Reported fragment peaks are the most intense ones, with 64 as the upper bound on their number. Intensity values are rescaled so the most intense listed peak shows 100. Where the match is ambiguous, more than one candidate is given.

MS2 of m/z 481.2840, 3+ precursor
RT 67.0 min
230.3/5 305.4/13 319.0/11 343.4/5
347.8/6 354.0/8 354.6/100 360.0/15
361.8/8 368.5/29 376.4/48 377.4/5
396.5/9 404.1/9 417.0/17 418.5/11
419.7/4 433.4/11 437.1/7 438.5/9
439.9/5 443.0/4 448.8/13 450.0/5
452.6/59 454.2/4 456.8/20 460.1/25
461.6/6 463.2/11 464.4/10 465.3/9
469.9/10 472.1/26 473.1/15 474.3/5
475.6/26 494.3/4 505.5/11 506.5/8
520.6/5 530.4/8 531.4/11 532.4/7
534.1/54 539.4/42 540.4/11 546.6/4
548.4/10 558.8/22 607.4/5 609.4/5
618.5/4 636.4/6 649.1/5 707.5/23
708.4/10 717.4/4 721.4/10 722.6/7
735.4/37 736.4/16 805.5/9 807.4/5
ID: THGVVIQPAYK[+229.1629] - 98%
Modified residues: a TMT 6/10/11-plex tag on K11
Chemical formula: C64[13C]4H109N16[15N]O17
Monoisotopic mass: 1440.8292 Da
Mass error: +0.7 ppm
Share of listed intensity explained: 54%
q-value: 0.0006
Protein match: OX-2 membrane glycoprotein (Cd200, O54901)
Residues: 81-91
Taxon: Mus musculus
Neutral mass: 1440.830 Da
Residues whose order the peaks leave open: T1-V5
Annotated peaks: 354.6 (y4++) | 368.5 (b7++) | 376.4 (y1+) | 377.4 (y1+ isotope) | 417.0 (b8++) | 418.5 (y5++) | 452.6 (b9++) | 475.6 (precursor-H2O+++) | 494.3 (b5+) | 534.1 (b10++) | 539.4 (y2+) | 540.4 (y2+ isotope) | 607.4 (b6+) | 707.5 (y4+) | 708.4 (y4+ isotope) | 717.4 (b7-H2O+) | 735.4 (b7+) | 736.4 (b7+ isotope)

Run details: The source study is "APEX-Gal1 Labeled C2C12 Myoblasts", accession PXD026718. The material is from Mus musculus. Conditions of this sample: strain: C2C12; material: myoblast cells; treatment: APEX-galectin-1 proximity labeling; extract: streptavidin enrichment of biotinylated proteins. The protease here was trypsin. The mass spectrometer used was Orbitrap Fusion, with CID as the fragmentation method. The fragment scans are low resolution (about ±0.5 m/z).